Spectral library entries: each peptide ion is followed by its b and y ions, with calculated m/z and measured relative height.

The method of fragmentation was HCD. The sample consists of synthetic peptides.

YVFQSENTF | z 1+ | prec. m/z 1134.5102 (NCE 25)
<peaks>
263.139;57 [b2]
381.177;11 [y3]
410.207;35 [b3]
538.266;71 [b4]
597.251;25 [y5]
625.298;59 [b5]
725.310;40 [y6]
754.341;56 [b6]
868.384;50 [b7]
872.378;69 [y7]
969.431;100 [b8]
</peaks>

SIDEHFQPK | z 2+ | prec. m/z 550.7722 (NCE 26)
<peaks>
147.113;64 [y1]
201.123;27 [b2]
244.166;60 [y2]
316.150;17 [b3]
328.679;7 [y5^2]
372.224;10 [y3]
450.714;46 [y7^2]
507.256;13 [y8^2]
519.293;28 [y4]
656.352;28 [y5]
729.320;9 [b6]
785.394;15 [y6]
857.379;40 [b7]
900.421;100 [y7]
</peaks>

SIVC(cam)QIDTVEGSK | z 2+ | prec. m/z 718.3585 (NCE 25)
<peaks>
147.113;10 [y1]
201.123;92 [b2]
234.145;4 [y2]
291.166;18 [y3]
300.192;32 [b3]
420.209;21 [y4]
460.222;15 [b4]
519.277;6 [y5]
568.766;75 [y10^2]
588.281;12 [b5]
618.300;100 [y11^2]
620.325;16 [y6]
674.842;1 [y12^2]
701.365;10 [b6]
735.352;66 [y7]
816.392;4 [b7]
848.436;61 [y8]
917.440;2 [b8]
976.495;64 [y9]
1016.508;2 [b9]
1136.525;95 [y10]
1145.551;2 [b10]
1235.594;48 [y11]
1289.604;2 [b12]
</peaks>

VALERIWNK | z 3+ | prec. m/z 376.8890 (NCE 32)
<peaks>
147.113;100 [y1]
171.113;38 [b2]
261.156;39 [y2]
358.714;6 [y5^2]
423.235;13 [y6^2]
447.235;16 [y3]
479.777;49 [y7^2]
515.296;54 [y8^2]
560.319;4 [y4]
716.420;20 [y5]
845.463;44 [y6]
958.547;8 [y7]
</peaks>

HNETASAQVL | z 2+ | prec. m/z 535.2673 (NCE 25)
<peaks>
132.102;8 [y1]
231.170;30 [y2]
252.109;1 [b2]
320.638;1 [b6^2]
356.156;22 [b7^2]
359.229;2 [y3]
381.152;1 [b3]
420.186;31 [b8^2]
469.720;26 [b9^2]
482.199;1 [b4]
553.237;9 [b5]
640.269;13 [b6]
711.306;13 [b7]
839.364;100 [b8]
938.433;11 [b9]
</peaks>

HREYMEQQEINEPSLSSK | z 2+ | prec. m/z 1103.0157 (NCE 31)
<peaks>
147.113;8 [y1]
234.145;10 [y2]
294.167;9 [b2]
321.177;33 [y3]
423.210;5 [b3]
434.261;14 [y4]
521.293;5 [y5]
586.273;5 [b4]
616.262;19 [b9^2]
618.346;100 [y6]
672.804;7 [b10^2]
717.314;8 [b5]
729.825;11 [b11^2]
747.388;11 [y7]
794.346;33 [b12^2]
842.873;5 [b13^2]
846.356;17 [b6]
861.431;20 [y8]
886.389;10 [b14^2]
942.931;8 [b15^2]
974.415;10 [b7]
986.447;9 [b16^2]
1029.963;4 [b17^2]
1034.486;4 [y17^2]
1102.474;10 [b8]
1231.516;27 [b9]
1344.600;23 [b10]
1359.675;3 [y12]
1458.643;15 [b11]
1587.686;55 [b12]
1884.854;4 [b15]
</peaks>

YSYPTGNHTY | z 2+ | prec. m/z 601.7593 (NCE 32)
<peaks>
182.081;12 [y1]
251.103;32 [b2]
283.129;8 [y2]
296.130;1 [y5^2]
395.180;44 [y7^2]
420.188;18 [y3]
476.712;11 [y8^2]
511.219;5 [b4]
591.252;20 [y5]
692.300;30 [y6]
789.353;100 [y7]
952.416;14 [y8]
1021.437;4 [b9]
1039.448;9 [y9]
</peaks>

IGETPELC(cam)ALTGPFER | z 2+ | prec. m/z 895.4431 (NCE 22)
<peaks>
171.113;7 [b2]
175.119;11 [y1]
300.155;16 [b3]
304.162;3 [y2]
401.203;58 [b4]
498.256;2 [b5]
548.283;16 [y4]
582.298;1 [y10^2]
605.304;50 [y5]
627.298;12 [b6]
695.345;100 [y12^2]
706.352;45 [y6]
740.383;19 [b7]
745.869;35 [y13^2]
810.390;7 [y14^2]
819.436;21 [y7]
838.901;9 [y15^2]
890.473;35 [y8]
900.413;9 [b8]
971.450;11 [b9]
1050.504;38 [y9]
1084.534;14 [b10]
1163.588;14 [y10]
1185.582;13 [b11]
1242.604;4 [b12]
1292.630;5 [y11]
1389.683;64 [y12]
1486.725;1 [b14]
1490.731;4 [y13]
1615.767;3 [b15]
</peaks>

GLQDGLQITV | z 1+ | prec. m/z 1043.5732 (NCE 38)
<peaks>
118.086;3 [y1]
171.113;75 [b2]
219.134;32 [y2]
299.171;100 [b3]
414.198;85 [b4]
471.220;47 [b5]
584.304;30 [b6]
712.362;7 [b7]
</peaks>

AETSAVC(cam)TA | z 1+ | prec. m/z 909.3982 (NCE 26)
<peaks>
201.087;13 [b2]
302.135;25 [b3]
351.133;83 [y3]
389.167;13 [b4]
450.202;26 [y4]
460.204;99 [b5]
521.239;6 [y5]
559.272;100 [b6]
608.271;10 [y6]
709.319;9 [y7]
719.303;23 [b7]
820.351;18 [b8]
</peaks>

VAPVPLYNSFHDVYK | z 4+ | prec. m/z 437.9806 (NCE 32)
<peaks>
147.113;77 [y1]
171.113;34 [b2]
268.166;100 [b3]
310.176;40 [y2]
367.234;68 [b4]
409.245;23 [y3]
448.219;19 [y7^2]
461.563;10 [y11^3]
464.287;50 [b5]
524.271;52 [y4]
577.371;22 [b6]
661.330;38 [y5]
808.399;14 [y6]
854.477;20 [b8]
895.431;20 [y7]
1009.474;23 [y8]
1172.537;15 [y9]
</peaks>

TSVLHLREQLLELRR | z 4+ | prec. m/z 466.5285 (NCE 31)
<peaks>
175.119;9 [y1]
189.087;13 [b2]
222.656;23 [y3^2]
288.155;2 [b3]
343.719;1 [y5^2]
404.911;2 [y9^3]
442.605;11 [y10^3]
464.290;3 [y7^2]
488.292;48 [y11^3]
525.986;87 [y12^3]
528.812;1 [y8^2]
532.796;2 [b9^2]
559.009;100 [y13^3]
573.347;2 [y4]
588.020;84 [y14^3]
589.338;2 [b10^2]
663.404;3 [y10^2]
686.431;1 [y5]
731.934;4 [y11^2]
788.476;2 [y12^2]
</peaks>

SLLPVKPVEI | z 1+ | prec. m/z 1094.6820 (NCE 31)
<peaks>
201.123;35 [b2]
261.145;10 [y2]
314.207;51 [b3]
411.260;54 [b4]
457.266;72 [y4]
510.329;30 [b5]
585.361;100 [y5]
638.424;11 [b6]
735.476;22 [b7]
781.482;98 [y7]
834.545;15 [b8]
894.566;16 [y8]
963.587;21 [b9]
</peaks>

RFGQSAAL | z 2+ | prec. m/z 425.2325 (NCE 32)
<peaks>
132.102;85 [y1]
203.139;42 [y2]
245.132;3 [b4^2]
288.648;6 [b5^2]
304.177;3 [b2]
324.167;2 [b6^2]
361.198;6 [b3]
489.257;20 [b4]
576.289;68 [b5]
647.326;100 [b6]
718.363;67 [b7]
</peaks>